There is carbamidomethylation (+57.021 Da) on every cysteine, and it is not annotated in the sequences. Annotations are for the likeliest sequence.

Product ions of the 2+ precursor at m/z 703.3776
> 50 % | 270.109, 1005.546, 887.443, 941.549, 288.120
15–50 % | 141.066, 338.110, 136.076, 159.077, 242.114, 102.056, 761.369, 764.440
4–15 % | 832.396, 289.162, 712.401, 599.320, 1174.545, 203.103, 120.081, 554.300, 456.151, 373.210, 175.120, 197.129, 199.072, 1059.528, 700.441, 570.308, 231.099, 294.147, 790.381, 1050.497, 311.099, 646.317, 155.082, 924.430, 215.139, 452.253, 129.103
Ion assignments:
- 294.147: y2 +M[+15.9949]K
- 554.300: y4 +FI
- 764.440: y6 +PI
- 1005.546: y9 +PGS
- 159.077: b2 +AS
- 288.120: b3 +E
- 129.103: y1-H2O
- 700.441: y6-CH4SO
- 941.549: y9-CH4SO
- 141.066: b2-H2O
- 270.109: b3-H2O
- 155.082: internal PG
- 242.114: internal PGS
- 452.253: internal PGSPI
- 599.320: internal PGSPIF
- 102.056: Imm-E
- 120.081: Imm-F
Top hit: ASEIPGSPIFIM[+15.9949]K
Match confidence: strong
Competing matches: -
PTMs: oxidation on M12 | Precursor error: +5.9 ppm | Explained intensity: 60% | Cleavages seen: 6 of 12 | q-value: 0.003 | Source protein: Biotin carboxylase (SMACR_09567, A0A8S8ZG96) | Protein's organism: Sordaria macrospora | Residues the ladder does not order: A1-S2, P5-S7, P8-I9, F10-I11, M12-K13

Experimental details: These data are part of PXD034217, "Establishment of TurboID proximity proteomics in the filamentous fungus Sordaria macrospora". The sample analysed here came from Sordaria macrospora. Sample conditions: material: mycelium; medium: Sordaria Westergaard's medium with 50 nM biotin and 40 mg/L arginine; time: 4 days growth; treatment: biotin boost 10 µM, 30 min; extract: biotin affinity purification (Strep-Tactin). Protein digestion was performed with trypsin. Measurements were performed with Q Exactive HF as the instrument. Fragment m/z values are singly charged equivalents where a charge could be assigned, and as recorded otherwise.